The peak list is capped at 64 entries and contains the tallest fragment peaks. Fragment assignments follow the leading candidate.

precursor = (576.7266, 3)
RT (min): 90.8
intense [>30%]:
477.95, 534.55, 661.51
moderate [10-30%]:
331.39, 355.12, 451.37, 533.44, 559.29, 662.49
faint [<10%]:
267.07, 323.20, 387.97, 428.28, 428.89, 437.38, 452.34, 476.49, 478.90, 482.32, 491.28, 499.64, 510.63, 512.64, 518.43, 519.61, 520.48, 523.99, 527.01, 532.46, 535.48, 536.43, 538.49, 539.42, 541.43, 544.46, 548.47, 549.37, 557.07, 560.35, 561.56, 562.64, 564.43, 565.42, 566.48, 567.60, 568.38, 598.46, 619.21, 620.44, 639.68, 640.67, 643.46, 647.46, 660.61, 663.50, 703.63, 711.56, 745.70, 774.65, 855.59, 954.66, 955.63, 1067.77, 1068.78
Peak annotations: 451.37 is y1+ +K(+304.21) | 564.43 is y2+ +L | 661.51 is y3+ +P | 331.39 is y3++ | 774.65 is y4+ +L | 532.46 is b2+ +(+304.21)-NI | 855.59 is b5+ +PII | 954.66 is b6+ +V | 477.95 is b6++ | 1067.77 is b7+ +L | 534.55 is b7++ | 639.68 is b9++ +PL | 643.46 is y3-H2O+ | 452.34 is y1+ iso1 | 662.49 is y3+ iso1 | 955.63 is b6+ iso1 | 1068.78 is b7+ iso1
Proposed sequence: (+304.21)-NIPIIVLPLK(+304.21) - very high, 99%
PTMs: a TMTpro tag on the N-terminus and a TMTpro tag on K10
Monoisotopic mass: 1727.1570 Da
Matched intensity: 64%
Backbone bonds with an ion: 6 of 9
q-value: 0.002
Taxon: Homo sapiens
Precursor neutral mass: 1727.158 Da

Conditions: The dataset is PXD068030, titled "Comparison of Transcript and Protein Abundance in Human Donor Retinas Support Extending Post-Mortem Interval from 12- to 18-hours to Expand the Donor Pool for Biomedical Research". Organism of origin: Homo sapiens. Sample details: material: retina (macular punch inferior to fovea); mixed in multiplex: post-mortem interval 12 h and 18 h, 7 donors; fraction: high pH fraction 40% acetonitrile. Digestion of the proteins employed trypsin. Recorded with CID fragmentation (instrument: Orbitrap Eclipse). Fragment m/z values are accurate only to about 0.5.